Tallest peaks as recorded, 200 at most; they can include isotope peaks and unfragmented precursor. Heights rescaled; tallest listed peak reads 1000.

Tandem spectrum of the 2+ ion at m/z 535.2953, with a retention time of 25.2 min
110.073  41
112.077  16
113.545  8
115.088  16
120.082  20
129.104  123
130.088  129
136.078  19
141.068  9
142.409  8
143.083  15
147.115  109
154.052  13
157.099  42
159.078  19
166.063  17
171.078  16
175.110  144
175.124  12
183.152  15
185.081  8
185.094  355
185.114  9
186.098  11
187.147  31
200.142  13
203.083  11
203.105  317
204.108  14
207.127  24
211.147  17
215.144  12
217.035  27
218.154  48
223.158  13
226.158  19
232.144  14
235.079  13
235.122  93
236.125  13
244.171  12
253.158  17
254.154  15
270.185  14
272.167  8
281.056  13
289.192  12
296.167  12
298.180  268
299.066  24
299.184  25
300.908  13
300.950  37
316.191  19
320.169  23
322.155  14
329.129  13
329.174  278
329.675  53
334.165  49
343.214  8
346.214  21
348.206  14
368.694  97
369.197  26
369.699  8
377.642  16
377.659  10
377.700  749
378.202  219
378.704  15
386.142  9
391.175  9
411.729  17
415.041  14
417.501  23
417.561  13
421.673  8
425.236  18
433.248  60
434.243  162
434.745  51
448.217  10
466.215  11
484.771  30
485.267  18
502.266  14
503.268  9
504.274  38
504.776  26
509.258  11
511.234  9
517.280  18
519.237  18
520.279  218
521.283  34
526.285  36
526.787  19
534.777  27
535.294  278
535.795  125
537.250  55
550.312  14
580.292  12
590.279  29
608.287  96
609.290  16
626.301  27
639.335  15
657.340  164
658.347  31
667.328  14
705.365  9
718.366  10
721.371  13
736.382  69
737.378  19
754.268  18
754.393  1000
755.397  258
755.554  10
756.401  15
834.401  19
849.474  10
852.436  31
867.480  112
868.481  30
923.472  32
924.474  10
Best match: TTLPHSSGAAK
Confidence in the match: 0.99
Modifications: none; Monoisotopic mass: 1068.5564 Da; Explained intensity: 84%; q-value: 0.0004; Termini: one end was not made by the enzyme
Fragment ions: 754.393 -> y(8)+, 377.700 -> y(8)++, 185.094 -> b(2)-H2O+, 203.105 -> b(2)+, 329.174 -> y(7)++, 535.294 -> precursor++, 298.180 -> b(3)-H2O+, 755.397 -> y(8)+ M+1, 378.202 -> y(8)++ M+1, 520.279 -> y(6)+, 657.340 -> y(7)+, 434.243 -> y(9)++, 175.110 -> a(2)+, 130.088 -> y(1)-NH3+, 535.795 -> precursor++ M+1, 129.104 -> y(1)-H2O+, 867.480 -> y(9)+, 147.115 -> y(1)+, 368.694 -> y(8)-H2O++, 235.122 -> internal-PH, 736.382 -> y(8)-H2O+, 433.248 -> y(5)+, 537.250 -> internal-PHSSGA, 329.675 -> y(7)++ M+1, 434.745 -> y(9)++ M+1, 218.154 -> y(2)+, 110.073 -> imm H, 526.285 -> precursor-H2O++, 521.283 -> y(6)+ M+1, 923.472 -> b(10)+, 187.147 -> internal-TL-CO, 852.436 -> b(9)+, 658.347 -> y(7)+ M+1, 868.481 -> y(9)+ M+1, 484.771 -> y(10)++, 369.197 -> y(8)-H2O++ M+1, 299.184 -> b(3)-H2O+ M+1, 207.127 -> internal-PH-CO, 320.169 -> y(7)-H2O++, 346.214 -> y(4)+, 316.191 -> b(3)+, 526.787 -> precursor-H2O++ M+1, 425.236 -> y(9)-H2O++, 211.147 -> internal-LP, 115.088 -> internal-AA-CO, 143.083 -> internal-AA, 639.335 -> y(7)-H2O+, 378.704 -> y(8)++ M+2, 756.401 -> y(8)+ M+2, 183.152 -> internal-LP-CO, 502.266 -> y(6)-H2O+, 204.108 -> b(2)+ M+1, 322.155 -> internal-PHS, 348.206 -> internal-LPH, 236.125 -> internal-PH M+1, 200.142 -> y(2)-H2O+, 215.144 -> internal-TL, 289.192 -> y(3)+, 186.098 -> b(2)-H2O+ M+1, 849.474 -> y(9)-H2O+, 924.474 -> b(10)+ M+1, 503.268 -> y(6)-H2O+ M+1, 272.167 -> y(3)-NH3+, 369.699 -> y(8)-H2O++ M+2

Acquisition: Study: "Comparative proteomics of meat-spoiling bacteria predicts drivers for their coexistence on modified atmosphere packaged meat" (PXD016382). The protein sample was treated with trypsin for digestion. The spectra come from Q Exactive HF-X, and fragmentation was by HCD.